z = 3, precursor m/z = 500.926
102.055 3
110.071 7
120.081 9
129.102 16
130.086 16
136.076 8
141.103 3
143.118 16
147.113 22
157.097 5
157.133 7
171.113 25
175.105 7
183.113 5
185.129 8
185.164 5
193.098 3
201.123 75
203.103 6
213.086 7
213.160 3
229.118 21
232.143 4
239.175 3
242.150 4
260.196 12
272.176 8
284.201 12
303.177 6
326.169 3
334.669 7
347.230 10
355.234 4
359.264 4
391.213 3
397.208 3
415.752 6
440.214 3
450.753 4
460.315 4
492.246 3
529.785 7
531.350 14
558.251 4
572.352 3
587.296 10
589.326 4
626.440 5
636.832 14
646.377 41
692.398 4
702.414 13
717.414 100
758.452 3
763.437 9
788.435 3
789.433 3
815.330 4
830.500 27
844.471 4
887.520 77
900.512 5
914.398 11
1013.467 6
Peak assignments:
* 147.113 = y1
* 260.196 = y2
* 359.264 = y3
* 692.398 = y6
* 763.437 = y7
* 450.753 = y8++
* 529.785 = y10++
* 587.296 = y11++
* 636.832 = y12++
* 229.118 = b2
* 129.102 = y1-H2O
* 130.086 = y1-NH3
* 201.123 = a2
* 110.071 = H immonium
* 120.081 = F immonium
Possible identities:
1. DLVDGTHAFADVLK - 99%
Modified residues: none; Explained intensity: 31%; Bond coverage: 9 of 13
Further peaks fit a co-eluting peptide: LGIADALSLK (2+), giving b2 171.113, y3 347.230, b4 355.234, y4 460.315, y5 531.350, y6 646.377, y7 717.414, y8 830.500, y9 887.520

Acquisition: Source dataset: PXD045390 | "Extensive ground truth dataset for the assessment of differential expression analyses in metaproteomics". Protease: trypsin. Precursors were fragmented using HCD; instrument: Orbitrap Exploris 480.